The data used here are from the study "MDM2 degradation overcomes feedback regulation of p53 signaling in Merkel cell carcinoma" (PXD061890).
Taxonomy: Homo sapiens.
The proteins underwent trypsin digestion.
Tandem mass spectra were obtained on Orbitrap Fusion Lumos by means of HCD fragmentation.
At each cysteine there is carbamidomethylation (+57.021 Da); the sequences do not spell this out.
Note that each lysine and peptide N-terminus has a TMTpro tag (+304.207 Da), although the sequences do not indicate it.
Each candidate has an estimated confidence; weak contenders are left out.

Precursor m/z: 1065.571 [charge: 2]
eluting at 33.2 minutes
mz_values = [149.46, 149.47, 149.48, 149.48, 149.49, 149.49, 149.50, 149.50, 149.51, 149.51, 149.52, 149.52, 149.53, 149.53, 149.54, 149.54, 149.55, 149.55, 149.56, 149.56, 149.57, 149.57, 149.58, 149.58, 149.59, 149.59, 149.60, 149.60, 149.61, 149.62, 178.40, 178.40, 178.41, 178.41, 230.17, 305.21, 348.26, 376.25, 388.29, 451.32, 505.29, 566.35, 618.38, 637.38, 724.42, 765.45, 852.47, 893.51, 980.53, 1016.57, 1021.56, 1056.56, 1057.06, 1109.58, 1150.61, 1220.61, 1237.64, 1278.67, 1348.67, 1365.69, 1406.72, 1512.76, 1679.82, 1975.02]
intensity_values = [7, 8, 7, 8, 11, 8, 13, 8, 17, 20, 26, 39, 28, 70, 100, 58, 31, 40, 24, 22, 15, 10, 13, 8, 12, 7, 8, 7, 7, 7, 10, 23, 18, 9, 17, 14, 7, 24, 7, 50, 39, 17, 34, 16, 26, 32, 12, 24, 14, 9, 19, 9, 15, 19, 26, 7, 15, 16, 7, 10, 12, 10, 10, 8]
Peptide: AELFQQEQQSADK (confidence 99%)
Bond coverage: 12 of 12
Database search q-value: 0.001
Protein match: Death-inducer obliterator 1 (DIDO1, Q9BTC0)
Location: 1532-1544
Order taken from the database: none
Annotation: 305.21: cleaved tag, 348.26: a1, 376.25: b1, 451.32: y1, 505.29: b2, 566.35: y2, 618.38: b3, 637.38: y3, 724.42: y4, 765.45: b4, 852.47: y5, 893.51: b5, 980.53: y6, 1021.56: b6, 1056.56: parent-18(2+), 1057.06: parent-17(2+), 1109.58: y7, 1150.61: b7, 1220.61: y8-17, 1237.64: y8, 1278.67: b8, 1348.67: y9-17, 1365.69: y9, 1406.72: b9, 1512.76: y10, 1679.82: b12